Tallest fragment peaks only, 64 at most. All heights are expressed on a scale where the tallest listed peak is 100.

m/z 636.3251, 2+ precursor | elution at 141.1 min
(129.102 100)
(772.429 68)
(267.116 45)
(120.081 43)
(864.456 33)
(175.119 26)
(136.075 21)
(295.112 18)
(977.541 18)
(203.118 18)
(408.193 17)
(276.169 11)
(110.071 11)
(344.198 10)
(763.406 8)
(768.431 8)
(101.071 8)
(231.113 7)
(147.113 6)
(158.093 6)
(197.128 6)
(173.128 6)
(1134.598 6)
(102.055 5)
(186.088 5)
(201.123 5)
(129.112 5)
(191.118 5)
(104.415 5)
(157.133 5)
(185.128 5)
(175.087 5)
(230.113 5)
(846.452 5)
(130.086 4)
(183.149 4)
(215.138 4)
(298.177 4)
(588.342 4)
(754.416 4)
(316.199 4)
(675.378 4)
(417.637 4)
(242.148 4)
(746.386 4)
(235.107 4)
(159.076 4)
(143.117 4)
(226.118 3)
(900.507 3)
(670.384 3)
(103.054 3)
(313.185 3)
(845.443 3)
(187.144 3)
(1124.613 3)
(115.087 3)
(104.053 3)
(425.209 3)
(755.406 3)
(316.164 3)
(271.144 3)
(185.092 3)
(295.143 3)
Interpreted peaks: y1 +R at 175.119, y3 +SY at 425.209, y6 +QPL at 763.406, y7 +T at 864.456, y8 +I at 977.541, y9 +F at 1124.613, b2 +M(ox)F at 295.112, b3 +I at 408.193, y1-NH3 at 158.093, y6-NH3 at 746.386, y7-H2O at 846.452, b2-CH4SO at 231.113, b3-CH4SO at 344.198, a2 at 267.116, int(PLS) at 298.177, imm. Q at 101.071, imm. M at 104.053, imm. F at 120.081, imm. R at 129.112, imm. Y at 136.075
Sequence: M(ox)FITQPLSYR
Match confidence: 0.99
Modified residues: oxidation on M1
Molecular formula: C58H90N14O16S
Theoretical neutral mass: 1270.6380 Da
Error: -1.8 ppm
Explained intensity: 44%
Bond coverage: 6 of 9
From protein: N-formylglutamate amidohydrolase (L490_1739, A0ABR4RFR1)
Protein positions: 1-10
Stretches of unproven order: Q5-L7, S8-Y9

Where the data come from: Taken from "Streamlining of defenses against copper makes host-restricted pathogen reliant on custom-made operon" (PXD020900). In terms of species, the sample is from Bordetella bronchiseptica. Sample conditions: material: cells; medium: Stainer-Scholte medium. Digestion protease: trypsin. Tandem mass spectra were obtained on Q Exactive.